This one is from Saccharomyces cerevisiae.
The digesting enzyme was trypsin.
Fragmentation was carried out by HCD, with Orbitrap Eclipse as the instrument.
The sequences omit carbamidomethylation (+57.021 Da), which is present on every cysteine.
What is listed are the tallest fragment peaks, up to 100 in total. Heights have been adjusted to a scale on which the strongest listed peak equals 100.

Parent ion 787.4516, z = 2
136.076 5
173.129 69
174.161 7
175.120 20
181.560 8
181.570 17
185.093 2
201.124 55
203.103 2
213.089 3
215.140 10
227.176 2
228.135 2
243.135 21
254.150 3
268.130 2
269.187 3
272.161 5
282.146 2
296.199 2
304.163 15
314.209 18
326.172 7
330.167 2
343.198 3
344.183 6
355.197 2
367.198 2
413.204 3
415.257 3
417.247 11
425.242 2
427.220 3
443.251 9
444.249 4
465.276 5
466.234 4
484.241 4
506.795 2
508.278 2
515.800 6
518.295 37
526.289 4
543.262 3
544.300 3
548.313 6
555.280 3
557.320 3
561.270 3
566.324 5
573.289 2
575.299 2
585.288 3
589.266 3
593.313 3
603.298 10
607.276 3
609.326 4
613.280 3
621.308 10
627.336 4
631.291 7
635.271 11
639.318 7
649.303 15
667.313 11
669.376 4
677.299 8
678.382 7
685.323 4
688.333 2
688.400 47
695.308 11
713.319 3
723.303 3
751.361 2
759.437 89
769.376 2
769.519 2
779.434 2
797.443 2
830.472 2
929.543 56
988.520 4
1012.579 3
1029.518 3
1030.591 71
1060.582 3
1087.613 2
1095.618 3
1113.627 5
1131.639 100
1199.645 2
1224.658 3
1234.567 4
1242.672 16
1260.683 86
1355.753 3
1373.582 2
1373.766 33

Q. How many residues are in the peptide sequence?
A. The peptide has 13 residues.

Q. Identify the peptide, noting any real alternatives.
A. SIIETTK(ac)AK(ac)TIER 90%

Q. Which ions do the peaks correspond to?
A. a2 at 173.129, y1 at 175.120, int(TT-H2O) at 185.093, b2 at 201.124, int(TT) at 203.103, int(TI) at 215.140, int(II) at 227.176, int(IE) at 243.135, int(TK(ac)-H2O) at 254.150, int(TK(ac)) at 272.161, b3-H2O at 296.199, y2 at 304.163, b3 at 314.209, int(IET-H2O) at 326.172, int(TK(ac)A) at 343.198, int(IET) at 344.183, a4 at 415.257, y3 at 417.247, b4-H2O at 425.242, b4 at 443.251, int(TTK(ac)A) at 444.249, y7++ at 465.276, y8-H2O++ at 506.795, y8++ at 515.800, y4 at 518.295, b5-H2O at 526.289, b5 at 544.300, y9-H2O++ at 557.320, y9++ at 566.324, b6-H2O at 627.336, y11-H2O++ at 678.382, y5 at 688.400, y6 at 759.437, b7-H2O at 797.443, y7 at 929.543, y8-H2O at 1012.579, y8 at 1030.591, y9-H2O at 1113.627, y9 at 1131.639, y10-H2O at 1242.672, y10 at 1260.683, y11-H2O at 1355.753, y11 at 1373.766

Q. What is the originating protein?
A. Essential for maintenance of the cell wall protein 1 (EMW1, P42842), residues 453 to 465.